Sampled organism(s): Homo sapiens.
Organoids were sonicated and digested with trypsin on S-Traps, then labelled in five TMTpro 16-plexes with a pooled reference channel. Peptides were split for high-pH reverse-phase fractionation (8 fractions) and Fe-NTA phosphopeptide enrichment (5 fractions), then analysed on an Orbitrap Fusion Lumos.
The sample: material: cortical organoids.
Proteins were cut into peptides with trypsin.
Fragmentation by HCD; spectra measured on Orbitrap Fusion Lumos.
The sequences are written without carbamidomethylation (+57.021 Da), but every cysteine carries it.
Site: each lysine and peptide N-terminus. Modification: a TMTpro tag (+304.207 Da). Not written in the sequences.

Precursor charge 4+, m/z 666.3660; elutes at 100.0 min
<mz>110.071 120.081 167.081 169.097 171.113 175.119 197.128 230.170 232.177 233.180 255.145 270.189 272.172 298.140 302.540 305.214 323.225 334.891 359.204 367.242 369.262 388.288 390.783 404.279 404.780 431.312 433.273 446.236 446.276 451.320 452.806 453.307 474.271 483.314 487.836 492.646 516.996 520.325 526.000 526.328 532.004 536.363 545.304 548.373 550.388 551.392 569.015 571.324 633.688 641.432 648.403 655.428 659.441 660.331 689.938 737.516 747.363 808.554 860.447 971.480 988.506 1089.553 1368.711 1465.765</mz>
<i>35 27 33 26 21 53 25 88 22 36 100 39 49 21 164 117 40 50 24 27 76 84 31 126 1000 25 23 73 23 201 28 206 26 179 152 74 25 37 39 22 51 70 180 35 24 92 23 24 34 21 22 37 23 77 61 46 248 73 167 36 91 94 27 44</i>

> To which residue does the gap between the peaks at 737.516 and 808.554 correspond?
Here the gap is 71.038, a match for alanine (A) with its residue mass of 71.037.

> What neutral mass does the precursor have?
Subtract 1.00728 from the m/z and multiply the result by 4: 2661.435 Da.

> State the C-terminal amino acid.
R, that is, arginine.

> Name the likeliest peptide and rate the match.
1) KAPPPPIS[Phospho]PTQLSDVSSPR: firm, 99%

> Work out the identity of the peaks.
175.119  y1
272.172  y2
359.204  y3
446.236  y4
545.304  y5
660.331  y6
747.363  y7
860.447  y8
988.506  y9
1089.553  y10
737.516  b1
369.262  b1++
808.554  b2
404.780  b2++
453.307  b3++
655.428  b7++
255.145  y2-NH3
971.480  y9-NH3
1368.711  y13-H3PO4
1465.765  y14-H3PO4
689.938  b8-H3PO4++
169.097  int AP
305.214  whole tag

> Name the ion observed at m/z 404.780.
At m/z 404.780: b2++, corresponding to the first 2 residues (KA), charge 2+.

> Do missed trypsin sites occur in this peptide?
Yes, 1; the enzyme did not cut after K1.

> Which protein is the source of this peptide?
Ankycorbin (RAI14, Q9P0K7), residues 274 to 292.

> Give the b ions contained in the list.
b1, b2, b3 and b7.